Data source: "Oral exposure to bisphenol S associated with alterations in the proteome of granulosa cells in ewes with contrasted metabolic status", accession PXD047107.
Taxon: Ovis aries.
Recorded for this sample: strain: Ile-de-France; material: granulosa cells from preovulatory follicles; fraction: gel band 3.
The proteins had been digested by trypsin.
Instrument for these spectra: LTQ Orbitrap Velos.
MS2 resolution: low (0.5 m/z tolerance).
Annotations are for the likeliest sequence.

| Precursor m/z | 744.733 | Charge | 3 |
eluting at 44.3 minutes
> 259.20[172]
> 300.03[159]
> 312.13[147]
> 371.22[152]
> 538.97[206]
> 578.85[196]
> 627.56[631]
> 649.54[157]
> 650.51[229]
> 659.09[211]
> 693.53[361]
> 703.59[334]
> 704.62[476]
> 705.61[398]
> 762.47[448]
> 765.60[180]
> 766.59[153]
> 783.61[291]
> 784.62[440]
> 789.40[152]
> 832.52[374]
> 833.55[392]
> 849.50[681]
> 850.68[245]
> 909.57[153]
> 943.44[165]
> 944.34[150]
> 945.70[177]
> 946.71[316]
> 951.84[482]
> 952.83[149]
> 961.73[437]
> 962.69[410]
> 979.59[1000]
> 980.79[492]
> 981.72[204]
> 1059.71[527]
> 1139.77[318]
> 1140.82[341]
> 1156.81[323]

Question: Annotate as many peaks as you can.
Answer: 259.20 = b2+, 312.13 = b3-H2O+, 538.97 = b10++, 627.56 = y12++ or b6+, 659.09 = y19+++, 762.47 = y7+, 765.60 = b7-H2O+, 783.61 = b7+, 849.50 = y8+, 850.68 = y8+ M+1, 943.44 = y18-H2O++, 945.70 = y9-NH3+, 961.73 = b9-H2O+, 979.59 = b9+, 1059.71 = y10+, 1156.81 = y11+

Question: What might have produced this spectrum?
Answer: EEAPSLRPVPPPISGGGYRPR (secure)

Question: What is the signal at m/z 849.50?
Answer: m/z 849.50 = y8+; the last 8 residues (SGGGYRPR), charge 1+.

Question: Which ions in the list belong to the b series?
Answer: b2, b7, b9 and b10.

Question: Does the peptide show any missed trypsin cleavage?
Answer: It has none.